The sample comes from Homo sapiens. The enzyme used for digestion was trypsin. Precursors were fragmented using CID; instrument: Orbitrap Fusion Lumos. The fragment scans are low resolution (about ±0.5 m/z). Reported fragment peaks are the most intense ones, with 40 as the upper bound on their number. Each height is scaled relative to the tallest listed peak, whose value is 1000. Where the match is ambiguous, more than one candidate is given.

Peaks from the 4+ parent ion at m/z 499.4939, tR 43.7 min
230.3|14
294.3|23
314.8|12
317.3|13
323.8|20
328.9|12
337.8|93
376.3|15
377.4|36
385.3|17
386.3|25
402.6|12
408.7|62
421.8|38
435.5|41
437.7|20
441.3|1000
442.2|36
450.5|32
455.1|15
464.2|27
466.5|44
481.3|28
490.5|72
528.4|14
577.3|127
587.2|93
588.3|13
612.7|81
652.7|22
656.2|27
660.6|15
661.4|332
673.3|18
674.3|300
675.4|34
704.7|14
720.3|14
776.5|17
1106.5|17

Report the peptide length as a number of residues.
13 amino acid residues.

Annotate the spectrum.
490.5 (y2 +NK[+229.1629]); 577.3 (y7^2+); 661.4 (y9^2+ +PA); 441.3 (y9^3+); 674.3 (b4); 337.8 (b4^2+); 421.8 (b6^2+ +PA); 587.2 (y3 or b3); 675.4 (b4 isotope)

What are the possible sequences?
[+229.1629]-EDLSPAFDHS[+79.9663]PNK[+229.1629] - 99%

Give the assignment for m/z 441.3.
The identity of the m/z 441.3 peak is y9^3+: the last 9 residues (PAFDHSPNK), charge 3+.

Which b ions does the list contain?
b4 and b6.

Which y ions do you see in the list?
y2, y7 and y9.